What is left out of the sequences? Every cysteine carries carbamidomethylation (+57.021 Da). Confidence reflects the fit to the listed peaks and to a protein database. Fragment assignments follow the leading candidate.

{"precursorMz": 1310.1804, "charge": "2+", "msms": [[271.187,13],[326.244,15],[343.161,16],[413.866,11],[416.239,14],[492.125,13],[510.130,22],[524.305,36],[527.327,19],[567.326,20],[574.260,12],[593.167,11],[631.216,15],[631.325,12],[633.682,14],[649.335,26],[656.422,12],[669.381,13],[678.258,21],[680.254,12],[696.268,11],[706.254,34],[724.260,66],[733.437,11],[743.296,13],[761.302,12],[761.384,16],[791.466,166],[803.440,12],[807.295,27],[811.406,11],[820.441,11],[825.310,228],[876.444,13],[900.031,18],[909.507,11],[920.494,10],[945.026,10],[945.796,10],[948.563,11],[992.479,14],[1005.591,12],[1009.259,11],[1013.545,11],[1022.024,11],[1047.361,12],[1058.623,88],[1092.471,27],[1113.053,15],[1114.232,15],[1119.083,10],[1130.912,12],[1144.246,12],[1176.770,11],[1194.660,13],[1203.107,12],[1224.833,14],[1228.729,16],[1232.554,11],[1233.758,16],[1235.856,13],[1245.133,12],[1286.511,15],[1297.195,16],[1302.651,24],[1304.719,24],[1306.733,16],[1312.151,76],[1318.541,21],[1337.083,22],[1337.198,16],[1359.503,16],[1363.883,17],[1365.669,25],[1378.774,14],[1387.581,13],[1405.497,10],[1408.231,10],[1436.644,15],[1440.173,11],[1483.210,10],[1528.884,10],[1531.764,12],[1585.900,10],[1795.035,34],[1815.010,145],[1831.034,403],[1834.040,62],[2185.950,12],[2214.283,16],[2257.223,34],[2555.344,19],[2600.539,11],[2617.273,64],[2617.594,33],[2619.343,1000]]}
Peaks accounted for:
| m/z | ion |
|---|---|
| 524.305 | y4 |
| 791.466 | y7 +PAV |
| 1058.623 | y10 +PAV |
| 1228.729 | y12 +GL |
| 1795.035 | y17 |
| 948.563 | y18++ +T |
| 2257.223 | y21 +M(+15.99)TL |
| 510.130 | b4 |
| 724.260 | b6 +TL |
| 825.310 | b7 +T |
| 1092.471 | b10 +PGL |
| 492.125 | b4-H2O |
| 593.167 | b5-H2O |
| 706.254 | b6-H2O |
| 807.295 | b7-H2O |
| 696.268 | a6 |
| 2619.343 | p |
| 567.326 | internal-PGLWL |
Candidate: CDSM(+15.99)TLTPGLWLGLPAVPAVTLYK (prob. 90%)
Calculated mass: 2618.3488 Da; Share of listed intensity explained: 51%; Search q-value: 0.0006; From protein: Pyridoxal-dependent decarboxylase domain-containing protein 1 (Pdxdc1, Q99K01); Protein positions: 292-315; Measured neutral mass: 2618.346 Da

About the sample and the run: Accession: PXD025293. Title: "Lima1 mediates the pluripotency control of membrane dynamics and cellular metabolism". The biological material was derived from Mus musculus. The sample: treatment: proximity-dependent biotinylation of Lima1 interactors; extract: anti-biotin antibody enrichment of biotinylated peptides. The proteins had been digested by trypsin. Tandem mass spectra were obtained on timsTOF Pro. Fragments with a clear isotope pattern were recalculated as singly charged ions.